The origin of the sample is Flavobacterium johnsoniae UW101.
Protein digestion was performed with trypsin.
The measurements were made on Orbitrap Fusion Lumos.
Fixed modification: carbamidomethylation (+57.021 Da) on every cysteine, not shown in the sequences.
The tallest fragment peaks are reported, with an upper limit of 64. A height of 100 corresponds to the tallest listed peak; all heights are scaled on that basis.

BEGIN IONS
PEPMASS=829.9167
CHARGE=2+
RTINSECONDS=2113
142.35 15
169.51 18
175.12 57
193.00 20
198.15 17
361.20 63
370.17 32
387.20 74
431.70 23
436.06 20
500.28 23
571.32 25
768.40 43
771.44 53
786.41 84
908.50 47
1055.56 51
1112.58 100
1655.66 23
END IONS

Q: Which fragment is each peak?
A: y1 +R 175.12, y3 +PD 387.20, y4 +I 500.28, y5 +A 571.32, y7 +SL 771.44, y8 +H 908.50, y9 +F 1055.56, y10 +G 1112.58, y3-NH3 370.17

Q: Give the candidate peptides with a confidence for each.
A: ATM[+15.9949]NLGFHSLAIPDR
Confidence: 0.99

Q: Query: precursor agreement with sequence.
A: With a calculated m/z of 829.9196, the error comes to -3.5 ppm.

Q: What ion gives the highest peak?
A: The peak at m/z 1112.58 is assigned to y10, which represents the last 10 residues (GFHSLAIPDR), charge 1+.

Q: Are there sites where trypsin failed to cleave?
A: Count: 0.